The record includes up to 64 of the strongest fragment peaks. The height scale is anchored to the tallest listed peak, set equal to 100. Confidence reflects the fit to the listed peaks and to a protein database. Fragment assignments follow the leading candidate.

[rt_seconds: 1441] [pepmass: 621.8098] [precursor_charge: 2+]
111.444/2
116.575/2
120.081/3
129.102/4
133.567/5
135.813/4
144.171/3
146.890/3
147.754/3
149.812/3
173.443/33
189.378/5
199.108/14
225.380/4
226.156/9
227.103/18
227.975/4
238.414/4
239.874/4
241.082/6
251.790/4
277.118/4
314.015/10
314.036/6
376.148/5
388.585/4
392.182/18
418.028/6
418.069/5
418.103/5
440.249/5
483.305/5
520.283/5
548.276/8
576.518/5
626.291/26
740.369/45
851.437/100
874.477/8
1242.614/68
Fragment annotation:
y3	392.182
y4	520.283
y7	874.477
b2	241.082
b5	626.291
b7	851.437
y2-H2O	277.118
parent	1242.614
int(TRPK)	483.305
imm F	120.081
First choice: [Gln->pyro-Glu]-QEQTRPKPEF
Estimated confidence: very high, 99%
Competing matches: none close
Modifications: cyclisation to pyroglutamate on the N-terminus | Chemical formula: C55H83N15O18 | Share of listed intensity explained: 51% | Species: Homo sapiens | Measured neutral mass: 1241.605 Da

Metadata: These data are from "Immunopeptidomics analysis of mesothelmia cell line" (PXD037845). Source species: Homo sapiens. Undigested sample; no protease applied. Acquisition was done on Orbitrap Fusion.